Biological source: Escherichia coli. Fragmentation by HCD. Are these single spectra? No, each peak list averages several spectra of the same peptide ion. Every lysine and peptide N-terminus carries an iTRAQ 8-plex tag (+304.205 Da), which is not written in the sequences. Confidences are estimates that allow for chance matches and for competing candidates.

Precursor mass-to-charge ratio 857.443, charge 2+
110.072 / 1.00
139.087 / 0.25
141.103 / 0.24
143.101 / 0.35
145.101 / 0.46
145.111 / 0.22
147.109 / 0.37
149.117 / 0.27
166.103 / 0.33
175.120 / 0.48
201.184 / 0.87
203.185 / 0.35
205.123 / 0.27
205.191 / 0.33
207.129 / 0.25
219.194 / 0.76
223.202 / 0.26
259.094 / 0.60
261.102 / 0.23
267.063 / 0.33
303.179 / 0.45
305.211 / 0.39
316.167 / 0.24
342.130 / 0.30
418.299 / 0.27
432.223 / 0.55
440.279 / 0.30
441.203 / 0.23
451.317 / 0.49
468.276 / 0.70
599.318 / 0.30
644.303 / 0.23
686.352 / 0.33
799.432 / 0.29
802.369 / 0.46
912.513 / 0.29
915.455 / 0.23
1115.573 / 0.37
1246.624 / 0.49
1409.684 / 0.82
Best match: YMSLIGTPDEQR
Estimated probability: 99%
Modified residues: only the fixed ones
Formula: C67[13C]7H120N19[15N]O24S
Monoisotopic mass: 1712.8710 Da
Taxon: Escherichia coli
Residues whose order the peaks leave open: G6-T7, P8-D9
Fragment annotation: 175.120 = y1, 303.179 = y2, 305.211 = tag ion, 342.130 = int(PDE), 432.223 = y3, 440.279 = a1, 468.276 = b1, 599.318 = b2, 644.303 = y5, 686.352 = b3, 799.432 = b4, 802.369 = y7, 912.513 = b5, 915.455 = y8, 1115.573 = y10, 1246.624 = y11